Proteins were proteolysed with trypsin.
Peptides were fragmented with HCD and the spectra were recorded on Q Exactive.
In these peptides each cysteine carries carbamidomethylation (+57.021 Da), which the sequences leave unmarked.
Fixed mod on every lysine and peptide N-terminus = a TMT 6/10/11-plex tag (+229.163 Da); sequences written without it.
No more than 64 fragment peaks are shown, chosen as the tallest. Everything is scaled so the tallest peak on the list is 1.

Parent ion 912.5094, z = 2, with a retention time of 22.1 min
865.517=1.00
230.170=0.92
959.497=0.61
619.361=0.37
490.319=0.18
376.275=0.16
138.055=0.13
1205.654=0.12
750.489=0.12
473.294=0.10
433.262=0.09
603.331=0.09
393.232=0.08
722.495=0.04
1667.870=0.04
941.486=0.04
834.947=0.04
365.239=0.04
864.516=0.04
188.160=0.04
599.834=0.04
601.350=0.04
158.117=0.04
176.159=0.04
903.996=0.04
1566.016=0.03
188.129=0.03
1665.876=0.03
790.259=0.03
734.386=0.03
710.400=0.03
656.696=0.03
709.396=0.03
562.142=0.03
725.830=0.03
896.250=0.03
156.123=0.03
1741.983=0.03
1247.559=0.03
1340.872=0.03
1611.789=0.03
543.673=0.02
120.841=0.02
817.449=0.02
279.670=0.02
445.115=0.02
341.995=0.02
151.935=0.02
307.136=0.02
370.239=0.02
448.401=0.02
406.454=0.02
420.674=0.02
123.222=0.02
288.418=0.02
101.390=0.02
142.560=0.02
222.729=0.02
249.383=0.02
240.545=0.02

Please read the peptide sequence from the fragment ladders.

The precursor, m/z 912.5094 with charge state 2+, has neutral mass 1823.004 Da.

y ladder from the C-terminus, baseline water + proton = 19.018:
y1 376.275: +357.257 = K(+229.16)
y2 490.319: +114.044 = N
y3 619.361: +129.042 = E
y4 734.386: +115.025 = D
y6 959.497: +225.111 = a gap consistent with P + Q
From the end of the y ladder to the whole peptide (MH+): 864.51 = an unread stretch

Starting from a proton (1.007), the b series reads from the N-terminus:
b1 393.232: +392.225 = Y with the terminal +229.16
b2 750.489: +357.257 = K(+229.16)
b3 865.517: +115.028 = D
b 1205.654: +340.137 = an unread stretch
What is left from the last b ion to MH+ less water: 600.35 = an unread stretch

These singly charged ions give only part of the sequence: YKD[225.111 Da]DENK.

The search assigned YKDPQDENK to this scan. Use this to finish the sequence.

The gap of 225.111 is PQ, calculated 225.111.
Calculated mass 1823.003 Da; observed 1823.004 Da.

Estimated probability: 0.99
Explained peaks: 376.275 y1; 490.319 y2; 619.361 y3; 734.386 y4; 959.497 y6; 393.232 b1; 750.489 b2; 865.517 b3; 1205.654 b6; 603.331 b6²⁺; 473.294 y2-NH3; 601.350 y3-H2O; 941.486 y6-H2O; 365.239 a1; 722.495 a2; 903.996 prec-NH3²⁺; 230.170 tag ion